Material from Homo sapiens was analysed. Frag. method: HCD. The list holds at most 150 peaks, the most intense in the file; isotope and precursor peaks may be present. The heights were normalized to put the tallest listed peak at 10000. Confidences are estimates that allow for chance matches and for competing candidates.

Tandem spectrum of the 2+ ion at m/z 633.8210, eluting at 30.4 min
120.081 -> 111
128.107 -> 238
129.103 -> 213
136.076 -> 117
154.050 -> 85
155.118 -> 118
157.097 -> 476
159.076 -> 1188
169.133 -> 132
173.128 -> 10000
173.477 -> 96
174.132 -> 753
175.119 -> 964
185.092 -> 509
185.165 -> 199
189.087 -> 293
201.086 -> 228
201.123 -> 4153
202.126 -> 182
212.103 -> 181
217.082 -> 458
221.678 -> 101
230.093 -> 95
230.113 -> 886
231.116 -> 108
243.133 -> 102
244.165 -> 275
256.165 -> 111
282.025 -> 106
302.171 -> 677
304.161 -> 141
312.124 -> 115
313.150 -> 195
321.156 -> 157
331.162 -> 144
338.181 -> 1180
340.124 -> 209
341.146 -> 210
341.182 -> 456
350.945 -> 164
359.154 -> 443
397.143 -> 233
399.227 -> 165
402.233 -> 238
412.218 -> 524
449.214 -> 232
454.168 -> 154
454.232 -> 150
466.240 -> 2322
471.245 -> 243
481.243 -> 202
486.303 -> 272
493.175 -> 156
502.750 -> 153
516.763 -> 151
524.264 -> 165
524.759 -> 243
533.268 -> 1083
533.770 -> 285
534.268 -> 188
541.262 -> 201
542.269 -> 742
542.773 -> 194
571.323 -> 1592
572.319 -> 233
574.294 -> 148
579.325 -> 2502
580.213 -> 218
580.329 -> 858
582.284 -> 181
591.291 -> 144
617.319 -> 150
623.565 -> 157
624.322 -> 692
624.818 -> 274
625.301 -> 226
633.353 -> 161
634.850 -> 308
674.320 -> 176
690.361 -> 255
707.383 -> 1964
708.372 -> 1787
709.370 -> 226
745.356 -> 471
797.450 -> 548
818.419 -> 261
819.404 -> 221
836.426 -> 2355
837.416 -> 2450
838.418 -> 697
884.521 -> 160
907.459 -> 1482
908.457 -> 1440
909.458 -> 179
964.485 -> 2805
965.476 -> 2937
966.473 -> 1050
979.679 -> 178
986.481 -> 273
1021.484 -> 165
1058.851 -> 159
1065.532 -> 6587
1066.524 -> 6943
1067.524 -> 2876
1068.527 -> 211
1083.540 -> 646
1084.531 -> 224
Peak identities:
- 175.119: y1 +R
- 338.181: y2 +Y
- 466.240: y3 +Q
- 579.325: y4 +I
- 707.383: y5 +Q
- 836.426: y6 +E
- 907.459: y7 +A
- 454.232: y7++
- 964.485: y8 +G
- 1065.532: y9 +T
- 533.268: y9++
- 201.123: b2 +TV
- 302.171: b3 +T
- 321.156: y2-NH3
- 449.214: y3-NH3
- 690.361: y5-NH3
- 818.419: y6-H2O
- 819.404: y6-NH3
- 524.264: y9-H2O++
- 524.759: y9-NH3++
- 574.294: y10-NH3++
- 341.182: b4-H2O
- 412.218: b5-H2O
- 541.262: b6-H2O
- 173.128: a2
- 624.322: precursor-H2O++
- 159.076: internal TG
- 201.086: internal AE
- 212.103: internal TGA-H2O
- 230.113: internal TGA
- 359.154: internal TGAE
- 136.076: imm. Y
- 174.132: a2 isotope
- 202.126: b2 isotope
- 231.116: internal TGA isotope
- 533.770: y9++ isotope
- 534.268: y9++ 2nd isotope
- 542.269: b6-H2O isotope
- 580.329: y4 isotope
- 624.818: precursor-H2O++ isotope
- 908.457: y7 isotope
- 909.458: y7 2nd isotope
Top candidate: TVTGAEQIQYR picked at isotope +1 [fairly confident]
Chemical formula: C54H88N16O19 | Monoisotopic mass: 1264.6412 Da | Matched intensity: 60% | Protein match: Calpain-13 (CAPN13, Q6MZZ7) | Taxon: Homo sapiens | Precursor neutral mass: 1265.627 Da (M+1 peak)